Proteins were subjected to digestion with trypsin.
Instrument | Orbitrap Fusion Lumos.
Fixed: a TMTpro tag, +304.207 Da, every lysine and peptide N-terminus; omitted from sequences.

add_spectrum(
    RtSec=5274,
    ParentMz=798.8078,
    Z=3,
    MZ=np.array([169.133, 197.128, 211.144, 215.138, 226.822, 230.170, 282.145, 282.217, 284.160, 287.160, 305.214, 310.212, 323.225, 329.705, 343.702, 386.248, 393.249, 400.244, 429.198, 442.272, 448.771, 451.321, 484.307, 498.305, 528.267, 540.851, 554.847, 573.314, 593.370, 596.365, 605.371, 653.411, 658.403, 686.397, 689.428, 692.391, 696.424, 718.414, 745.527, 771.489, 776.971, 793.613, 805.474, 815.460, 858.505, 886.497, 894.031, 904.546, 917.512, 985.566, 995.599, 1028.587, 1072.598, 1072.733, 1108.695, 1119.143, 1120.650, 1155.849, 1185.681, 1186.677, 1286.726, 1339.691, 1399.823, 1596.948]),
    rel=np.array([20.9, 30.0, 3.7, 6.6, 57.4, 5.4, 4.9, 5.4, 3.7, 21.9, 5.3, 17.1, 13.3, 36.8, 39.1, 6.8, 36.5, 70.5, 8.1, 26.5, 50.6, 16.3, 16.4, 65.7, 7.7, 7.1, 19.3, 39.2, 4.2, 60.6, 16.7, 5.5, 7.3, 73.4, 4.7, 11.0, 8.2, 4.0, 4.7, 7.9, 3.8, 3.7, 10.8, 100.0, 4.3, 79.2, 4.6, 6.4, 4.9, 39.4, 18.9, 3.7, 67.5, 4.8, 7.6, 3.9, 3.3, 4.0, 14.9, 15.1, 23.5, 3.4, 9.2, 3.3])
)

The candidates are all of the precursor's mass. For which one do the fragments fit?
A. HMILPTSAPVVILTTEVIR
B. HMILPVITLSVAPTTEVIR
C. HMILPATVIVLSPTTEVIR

B
Matched b and y ions: 8 for A, 20 for B and 9 for C.

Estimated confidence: 99%
Annotated peaks: 169.13 = int(PV-CO), 197.13 = int(PV), 211.14 = int(LP), 215.14 = int(IT), 287.16 = b_2(2+), 305.21 = intact tag, 310.21 = int(LPV), 343.70 = b_3(2+), 400.24 = b_4(2+), 429.20 = int(PTTE), 442.27 = b_1, 448.77 = b_5(2+), 498.31 = b_6(2+), 528.27 = int(PTTEV), 554.85 = b_7(2+), 573.31 = b_2, 596.37 = b_8-H2O(2+), 605.37 = b_8(2+), 658.40 = a_3, 686.40 = b_3, 696.42 = b_10-H2O(2+), 718.41 = y_6, 815.46 = y_7, 886.50 = y_8, 985.57 = y_9, 995.60 = b_6, 1072.60 = y_10, 1108.70 = b_7, 1185.68 = y_11, 1186.68 = y_11 isotope, 1286.73 = y_12, 1399.82 = y_13